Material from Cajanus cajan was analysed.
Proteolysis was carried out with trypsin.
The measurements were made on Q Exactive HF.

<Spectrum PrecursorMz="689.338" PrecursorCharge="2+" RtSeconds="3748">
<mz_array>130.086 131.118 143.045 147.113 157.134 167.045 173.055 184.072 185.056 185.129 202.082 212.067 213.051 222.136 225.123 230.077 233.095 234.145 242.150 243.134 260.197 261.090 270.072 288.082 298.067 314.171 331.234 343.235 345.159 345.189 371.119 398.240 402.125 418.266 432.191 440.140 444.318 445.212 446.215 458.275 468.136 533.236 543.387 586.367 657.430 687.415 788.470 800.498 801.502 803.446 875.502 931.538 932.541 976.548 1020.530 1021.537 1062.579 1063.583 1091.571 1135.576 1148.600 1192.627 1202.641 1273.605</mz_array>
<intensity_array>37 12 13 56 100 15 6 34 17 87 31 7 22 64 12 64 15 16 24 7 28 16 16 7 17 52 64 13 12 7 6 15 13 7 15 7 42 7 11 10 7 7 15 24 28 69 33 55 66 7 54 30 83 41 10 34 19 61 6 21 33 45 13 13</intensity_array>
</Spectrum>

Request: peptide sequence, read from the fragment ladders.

The precursor at m/z 689.338, charge 2+, has a neutral mass of 1376.661 Da.

y series, read from the C-terminus, beginning at water plus a proton (19.018):
y1 147.113: +128.095 = K
y2 260.197: +113.084 = L/I
y3 331.234: +71.037 = A
y4 444.318: +113.084 = L/I
y5 543.387: +99.069 = V
y6 657.430: +114.043 = N
y7 788.470: +131.040 = M
y8 875.502: +87.032 = S
y9 976.548: +101.046 = T
y10 1091.571: +115.023 = D
y11 1148.600: +57.029 = G
From the final y ion to the full peptide (MH+): 229.07 = a gap consistent with D + N

In the b series, reading runs from the N-terminus and begins at a proton (1.007):
b2 230.077: +229.070 = a gap consistent with D + N
b4 402.125: +172.048 = a gap consistent with D + G

These singly charged ions give only part of the sequence: <gap 229.070>GDTSMNVLALK. I and L are not distinguished.

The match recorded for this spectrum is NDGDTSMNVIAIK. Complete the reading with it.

229.070 Da is ND, whose residues add up to 229.070.
Calculated mass 1376.661 Da; observed 1376.661 Da.

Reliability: 0.99
Peaks accounted for:
130.086	y1-NH3
147.113	y1
202.082	a2
212.067	b2-H2O
213.051	b2-NH3
230.077	b2
260.197	y2
270.072	b3-NH3
288.082	internal DGD
331.234	y3
345.159	internal MNV
398.240	internal NVIA
402.125	b4
432.191	internal SMNV
444.318	y4
543.387	y5
657.430	y6
788.470	y7
875.502	y8
976.548	y9
1091.571	y10
1148.600	y11
Probable second peptide in the scan: ALEMMLTSRPVK, charge 2, m/z 688.37; its peaks: b2 185.129, b3 314.171, y3 343.235, b4 445.212, y5 586.367, y6 687.415, y7 800.498, y8 931.538, y9 1062.579